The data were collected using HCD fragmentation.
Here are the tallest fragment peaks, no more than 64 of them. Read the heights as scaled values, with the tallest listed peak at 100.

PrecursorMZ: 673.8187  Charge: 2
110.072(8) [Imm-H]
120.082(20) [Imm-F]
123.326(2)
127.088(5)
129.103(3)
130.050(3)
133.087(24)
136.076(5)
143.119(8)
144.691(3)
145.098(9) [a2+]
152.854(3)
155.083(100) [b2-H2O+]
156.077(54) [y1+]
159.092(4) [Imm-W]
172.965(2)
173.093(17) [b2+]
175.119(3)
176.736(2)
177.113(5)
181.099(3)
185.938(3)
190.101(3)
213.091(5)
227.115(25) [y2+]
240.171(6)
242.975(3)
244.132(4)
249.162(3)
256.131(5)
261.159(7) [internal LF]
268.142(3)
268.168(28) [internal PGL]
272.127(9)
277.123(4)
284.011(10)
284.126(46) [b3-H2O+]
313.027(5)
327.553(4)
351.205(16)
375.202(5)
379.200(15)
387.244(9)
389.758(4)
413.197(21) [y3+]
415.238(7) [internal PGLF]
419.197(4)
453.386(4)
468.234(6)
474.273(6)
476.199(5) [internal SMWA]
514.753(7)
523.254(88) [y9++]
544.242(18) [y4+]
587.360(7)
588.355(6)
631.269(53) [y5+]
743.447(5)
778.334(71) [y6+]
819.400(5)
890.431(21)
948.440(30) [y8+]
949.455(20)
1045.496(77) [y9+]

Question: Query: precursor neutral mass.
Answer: Take the m/z, subtract 1.00728, multiply what remains by 2, and you get 1345.623 Da.

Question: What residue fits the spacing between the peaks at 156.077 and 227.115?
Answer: For a gap of 71.038, the match is alanine (A), with residue mass 71.037.

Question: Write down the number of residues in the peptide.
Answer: A total of 12 residues.

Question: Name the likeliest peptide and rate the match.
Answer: ATEPGLFSMWAH
Reliability: 99%
Runners-up: none in contention

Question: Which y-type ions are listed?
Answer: y1, y2, y3, y4, y5, y6, y8 and y9.

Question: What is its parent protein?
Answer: Protocadherin beta-5 (PCDHB5, Q9Y5E4), residues 608 to 619.

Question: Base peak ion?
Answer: Peak at m/z 155.083, assigned b2-H2O+: the first 2 residues (AT), charge 1+ after loss of water.

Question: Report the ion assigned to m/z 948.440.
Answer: m/z 948.440 is assigned as y8+, that is, the last 8 residues (GLFSMWAH), charge 1+.